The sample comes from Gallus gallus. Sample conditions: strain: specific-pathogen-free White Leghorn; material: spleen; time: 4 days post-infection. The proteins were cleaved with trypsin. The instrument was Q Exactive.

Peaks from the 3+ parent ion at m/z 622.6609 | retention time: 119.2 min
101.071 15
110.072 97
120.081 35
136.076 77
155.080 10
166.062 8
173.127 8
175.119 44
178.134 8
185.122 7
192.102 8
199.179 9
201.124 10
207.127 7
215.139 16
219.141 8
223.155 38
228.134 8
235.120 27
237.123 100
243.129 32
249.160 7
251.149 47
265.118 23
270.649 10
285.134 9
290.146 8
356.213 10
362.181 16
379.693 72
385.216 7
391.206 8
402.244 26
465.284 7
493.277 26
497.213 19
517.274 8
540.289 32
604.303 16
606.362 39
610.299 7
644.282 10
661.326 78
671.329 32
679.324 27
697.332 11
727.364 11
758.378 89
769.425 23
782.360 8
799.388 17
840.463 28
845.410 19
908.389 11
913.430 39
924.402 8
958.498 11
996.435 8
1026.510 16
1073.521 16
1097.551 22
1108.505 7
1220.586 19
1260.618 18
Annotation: y1 +R (175.119), y2 +D (290.146), y4 +HL (540.289), y4(2+) (270.649), y5 +M (671.329), y6 +Q (799.388), y7 +N (913.430), y8 +L (1026.510), y9 +A (1097.551), y10 +Y (1260.618), b2 +HL (251.149), b4 +EI (493.277), b5 +I (606.362), b6 +Y (769.425), b6(2+) (385.216), b7 +A (840.463), y6-NH3 (782.360), b3-H2O (362.181), a2 (223.155), a4 (465.284), internal LN (228.134), Imm-Q (101.071), Imm-H (110.072), Imm-Y (136.076)
Suggested sequence: HLEIIYALNQMHLDR
Probability correct: 99%
Modifications: none
Elemental formula: C83H132N24O23S
Precursor mass error: -0.5 ppm
Intensity explained: 45%
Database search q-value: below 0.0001
Residues whose order the peaks leave open: H1-L2, E3-I4, H12-L13